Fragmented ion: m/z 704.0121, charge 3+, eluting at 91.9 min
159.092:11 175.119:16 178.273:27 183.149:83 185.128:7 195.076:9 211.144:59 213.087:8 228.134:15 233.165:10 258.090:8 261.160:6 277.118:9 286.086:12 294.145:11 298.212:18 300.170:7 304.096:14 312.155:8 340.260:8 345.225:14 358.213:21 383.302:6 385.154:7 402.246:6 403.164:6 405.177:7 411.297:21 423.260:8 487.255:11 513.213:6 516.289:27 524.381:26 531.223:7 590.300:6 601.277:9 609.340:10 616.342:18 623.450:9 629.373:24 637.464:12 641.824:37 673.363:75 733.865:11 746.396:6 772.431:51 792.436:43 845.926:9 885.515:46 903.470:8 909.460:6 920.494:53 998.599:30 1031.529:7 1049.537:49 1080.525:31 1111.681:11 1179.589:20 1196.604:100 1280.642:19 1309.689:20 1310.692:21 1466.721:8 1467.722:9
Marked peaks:
m/z 159.09: imm. W
m/z 286.09: b2-H2O
m/z 304.10: b2
m/z 385.15: b3-H2O
m/z 403.16: b3
m/z 423.26: y3
m/z 513.21: b4-H2O
m/z 531.22: b4
m/z 590.30: y9²⁺
m/z 609.34: y4
m/z 733.87: y11²⁺
m/z 746.40: y5
m/z 845.93: y13-NH3²⁺
m/z 909.46: y6
m/z 1080.53: y8
m/z 1179.59: y9
m/z 1280.64: y10
m/z 1466.72: y11
m/z 1467.72: y11 iso1
Peptide matches:
#1 [Acetyl]-TC[Carbamidomethyl]VQLWTVGNYHWYLK, good, 85%
#2 other, speculative, 15%
Theoretical neutral mass: 2109.0142 Da; Mass error: +0.1 ppm; Explained intensity: 16%; Order not shown by the fragments: T1-C2, G9-N10, Y14-K16

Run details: Protease used: trypsin. Spectrometer: Orbitrap Fusion Lumos.